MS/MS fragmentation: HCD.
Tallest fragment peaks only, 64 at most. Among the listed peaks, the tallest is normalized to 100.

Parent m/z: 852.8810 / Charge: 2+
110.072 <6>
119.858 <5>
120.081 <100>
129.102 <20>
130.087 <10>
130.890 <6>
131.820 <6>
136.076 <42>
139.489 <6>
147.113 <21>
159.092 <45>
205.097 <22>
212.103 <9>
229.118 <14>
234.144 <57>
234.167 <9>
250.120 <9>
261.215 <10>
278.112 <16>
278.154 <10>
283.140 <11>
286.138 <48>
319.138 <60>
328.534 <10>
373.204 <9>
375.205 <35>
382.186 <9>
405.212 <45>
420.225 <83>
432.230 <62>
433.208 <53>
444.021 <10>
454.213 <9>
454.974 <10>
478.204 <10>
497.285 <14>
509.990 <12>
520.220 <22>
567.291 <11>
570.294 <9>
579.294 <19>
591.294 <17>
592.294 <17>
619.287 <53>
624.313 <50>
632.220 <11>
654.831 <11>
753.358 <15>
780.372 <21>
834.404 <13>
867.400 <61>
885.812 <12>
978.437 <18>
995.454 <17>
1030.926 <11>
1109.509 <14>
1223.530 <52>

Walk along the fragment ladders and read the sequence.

Precursor m/z 852.8810 at 2+ works out to 1703.747 Da neutral mass.

In the y series, reading runs from the C-terminus and begins at water plus a proton (19.018):
y1 147.113: +128.095 = K
y2 278.154: +131.041 = M
y3 375.205: +97.051 = P
y4 432.230: +57.025 = G
y5 579.294: +147.064 = F
y7 780.372: +201.078 = a gap, perhaps N + S
y8 867.400: +87.028 = S
y9 995.454: +128.054 = Q
y10 1109.509: +114.055 = N
What is left from the last y ion to MH+: 595.25 = a gap of unknown composition

b-ion series, N-terminus onward, starting at 1.007 (a proton):
b2 205.097: +204.090 = a gap, perhaps F + G
b3 319.138: +114.041 = N

Across the two ladders, b 319.138 to the complement of y 1109.509: 277.12 = a gap, perhaps N + Y

Together the steps give [204.090 Da]N[277.12 Da]NQS[201.078 Da]FGPMK, with each open stretch written as its mass.

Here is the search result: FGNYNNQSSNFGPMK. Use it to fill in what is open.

- FG: calculated 204.090, observed 204.090
- YN: calculated 277.106, observed 277.12
- SN: calculated 201.075, observed 201.078
Peptide mass: 1703.736 Da (calculated).

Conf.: 0.99
Assigned peaks: imm(F) 120.081, y1-H2O 129.102, y1-NH3 130.087, imm(Y) 136.076, y1 147.113, b2 205.097, internal-NY-CO 250.120, internal-NY 278.112, y2 278.154, b3 319.138, y3 375.205, y4 432.230, y5 579.294, y7 780.372, y8 867.400, y9-NH3 978.437, y9 995.454, y10 1109.509, y11 1223.530